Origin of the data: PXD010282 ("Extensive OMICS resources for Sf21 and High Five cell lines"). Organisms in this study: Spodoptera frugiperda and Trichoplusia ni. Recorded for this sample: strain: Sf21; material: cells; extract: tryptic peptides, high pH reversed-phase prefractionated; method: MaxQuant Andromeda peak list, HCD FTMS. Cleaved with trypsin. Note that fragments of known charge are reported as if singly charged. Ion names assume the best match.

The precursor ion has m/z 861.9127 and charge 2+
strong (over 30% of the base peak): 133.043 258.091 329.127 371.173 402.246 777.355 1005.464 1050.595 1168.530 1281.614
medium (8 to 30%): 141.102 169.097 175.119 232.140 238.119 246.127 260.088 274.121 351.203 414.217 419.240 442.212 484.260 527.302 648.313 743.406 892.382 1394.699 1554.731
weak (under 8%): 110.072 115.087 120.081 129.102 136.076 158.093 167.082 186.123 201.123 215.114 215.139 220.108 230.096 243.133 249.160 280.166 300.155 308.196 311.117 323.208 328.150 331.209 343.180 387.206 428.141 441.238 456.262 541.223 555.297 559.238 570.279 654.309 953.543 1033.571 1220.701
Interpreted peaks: 175.119 y1+ +R; 232.140 y2+ +G; 331.209 y3+ +V; 402.246 y4+ +A; 648.313 y6+ +MD; 777.355 y7+ +E; 892.382 y8+ +D; 1005.464 y9+ +I; 1168.530 y10+ +Y; 1281.614 y11+ +I; 1394.699 y12+ +I; 1554.731 y13+ +C(+57.02); 169.097 b2+ +AP; 329.127 b3+ +C(+57.02); 442.212 b4+ +I; 555.297 b5+ +I; 158.093 y1-NH3+; 215.114 y2-NH3+; 311.117 b3-H2O+; 141.102 a2+; 414.217 a4+; 527.302 a5+; 230.096 internal PC(+57.02)-CO; 246.127 internal C(+57.02)I-CO; 258.091 internal PC(+57.02); 274.121 internal C(+57.02)I; 371.173 internal PC(+57.02)I; 387.206 internal C(+57.02)II; 484.260 internal PC(+57.02)II; 133.043 imm C(cam); 136.076 imm Y
Interpretation: APC(+57.02)IIYIDEMDAVGR
Chance of being right: 0.99
Other candidates: none in contention
Mods: carbamidomethylation on C3
Precursor error: -0.5 ppm
Share of listed intensity explained: 70%
Cleavages seen: 12 of 14
Observed mass: 1721.811 Da
Order taken from the database: A1-P2, M10-D11